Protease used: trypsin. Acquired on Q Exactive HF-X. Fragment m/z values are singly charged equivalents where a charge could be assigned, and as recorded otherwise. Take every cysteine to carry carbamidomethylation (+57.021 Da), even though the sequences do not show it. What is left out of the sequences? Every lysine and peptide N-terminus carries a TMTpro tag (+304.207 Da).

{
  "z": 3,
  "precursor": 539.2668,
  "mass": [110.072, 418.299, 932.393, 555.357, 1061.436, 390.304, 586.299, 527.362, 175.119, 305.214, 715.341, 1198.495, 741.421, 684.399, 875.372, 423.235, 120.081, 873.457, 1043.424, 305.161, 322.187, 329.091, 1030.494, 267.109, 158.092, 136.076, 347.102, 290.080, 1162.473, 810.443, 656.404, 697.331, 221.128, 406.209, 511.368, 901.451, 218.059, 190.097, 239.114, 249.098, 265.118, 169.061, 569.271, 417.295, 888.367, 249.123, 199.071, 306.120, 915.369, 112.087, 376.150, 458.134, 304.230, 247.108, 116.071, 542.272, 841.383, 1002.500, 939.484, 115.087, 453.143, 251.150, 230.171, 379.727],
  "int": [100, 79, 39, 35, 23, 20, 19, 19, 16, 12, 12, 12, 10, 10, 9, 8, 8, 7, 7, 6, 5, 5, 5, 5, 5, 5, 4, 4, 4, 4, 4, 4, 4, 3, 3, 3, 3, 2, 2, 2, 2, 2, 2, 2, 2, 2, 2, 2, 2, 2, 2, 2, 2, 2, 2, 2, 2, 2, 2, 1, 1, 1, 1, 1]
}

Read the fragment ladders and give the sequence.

The precursor appears at m/z 539.2668 with charge 3+; its neutral mass is 1614.779 Da.

y ladder as read from the C-terminus, with water plus a proton (19.018) as the base:
y1 175.119: +156.101 = R
y2 322.187: +147.068 = F
y3 423.235: +101.048 = T
y4 586.299: +163.064 = Y
y5 715.341: +129.042 = E
y6 875.372: +160.031 = C(+57.02)
y7 932.393: +57.021 = G
y8 1061.436: +129.043 = E
y9 1198.495: +137.059 = H
Gap from the last y ion to MH+: 417.29 = L/I with the terminal +304.21

Start at 1.007 (a proton) and follow the b series from the N-terminus:
b1 418.299: +417.292 = L/I with the terminal +304.21
b2 555.357: +137.058 = H
b3 684.399: +129.042 = E
b4 741.421: +57.022 = G
b5 901.451: +160.030 = C(+57.02)
b6 1030.494: +129.043 = E

This spectrum was matched to LHEGCEYTFR, which has a computed mass of 1614.779 Da. These steps cannot tell L from I.

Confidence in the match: 0.99
Identified fragments:
175.119 → y1
322.187 → y2
423.235 → y3
586.299 → y4
715.341 → y5
875.372 → y6
932.393 → y7
1061.436 → y8
1198.495 → y9
418.299 → b1
555.357 → b2
684.399 → b3
741.421 → b4
901.451 → b5
1030.494 → b6
158.092 → y1-NH3
305.161 → y2-NH3
406.209 → y3-NH3
569.271 → y4-NH3
697.331 → y5-H2O
915.369 → y7-NH3
1043.424 → y8-H2O
390.304 → a1
527.362 → a2
656.404 → a3
873.457 → a5
1002.500 → a6
218.059 → GC internal
221.128 → TF-CO internal
239.114 → HE-CO internal
247.108 → YT-H2O internal
249.098 → HE-H2O internal
249.123 → TF internal
265.118 → YT internal
267.109 → HE internal
290.080 → CE internal
329.091 → EGC-H2O internal
347.102 → EGC internal
453.143 → CEY internal
110.072 → H immonium
112.087 → R-NH3 immonium
120.081 → F immonium
136.076 → Y immonium
305.214 → intact tag